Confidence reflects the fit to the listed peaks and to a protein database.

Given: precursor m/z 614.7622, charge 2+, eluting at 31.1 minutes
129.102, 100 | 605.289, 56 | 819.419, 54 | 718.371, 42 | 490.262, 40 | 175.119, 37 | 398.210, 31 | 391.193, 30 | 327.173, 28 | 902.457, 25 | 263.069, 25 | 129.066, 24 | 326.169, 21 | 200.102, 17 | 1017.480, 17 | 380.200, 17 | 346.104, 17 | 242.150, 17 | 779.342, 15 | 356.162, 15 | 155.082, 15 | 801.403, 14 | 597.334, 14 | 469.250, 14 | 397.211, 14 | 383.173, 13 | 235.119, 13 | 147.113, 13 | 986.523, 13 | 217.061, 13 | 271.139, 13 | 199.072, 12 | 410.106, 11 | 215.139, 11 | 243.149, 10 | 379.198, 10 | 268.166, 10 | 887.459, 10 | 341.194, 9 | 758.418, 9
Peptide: M(ox)DM(ox)TLDVSER - near certain, 99%
Chemical formula: C47H81N13O21S2 | Error: -1.1 ppm | Bonds covered: 7 of 9 | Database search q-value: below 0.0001 | From protein: Chaperone protein ClpB (clpB, Q1LLY8) | Residues: 791-800 | Precursor neutral mass: 1227.510 Da | Order not fixed by the main ion series: M1-D2, S8-E9
Fragment annotation:
129.102, 100 n/a | 605.289, 56 y5 | 819.419, 54 y7 | 718.371, 42 y6 | 490.262, 40 y4 | 175.119, 37 y1 | 398.210, 31 n/a | 391.193, 30 y3 | 327.173, 28 n/a | 902.457, 25 y8-CH4SO | 263.069, 25 b2 | 129.066, 24 n/a | 326.169, 21 n/a | 200.102, 17 n/a | 1017.480, 17 y9-CH4SO | 380.200, 17 n/a | 346.104, 17 b3-CH4SO | 242.150, 17 n/a | 779.342, 15 n/a | 356.162, 15 n/a | 155.082, 15 n/a | 801.403, 14 y7-H2O | 597.334, 14 n/a | 469.250, 14 n/a | 397.211, 14 n/a | 383.173, 13 n/a | 235.119, 13 n/a | 147.113, 13 n/a | 986.523, 13 n/a | 217.061, 13 n/a | 271.139, 13 n/a | 199.072, 12 b2-CH4SO | 410.106, 11 b3 | 215.139, 11 n/a | 243.149, 10 n/a | 379.198, 10 n/a | 268.166, 10 n/a | 887.459, 10 n/a | 341.194, 9 n/a | 758.418, 9 n/a

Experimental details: Source species: Cupriavidus metallidurans CH34. The sample: medium: Tris-buffered mineral salt medium with sodium gluconate. Digestion was done with trypsin. Note that the data were acquired on Orbitrap Exploris 480 with HCD fragmentation.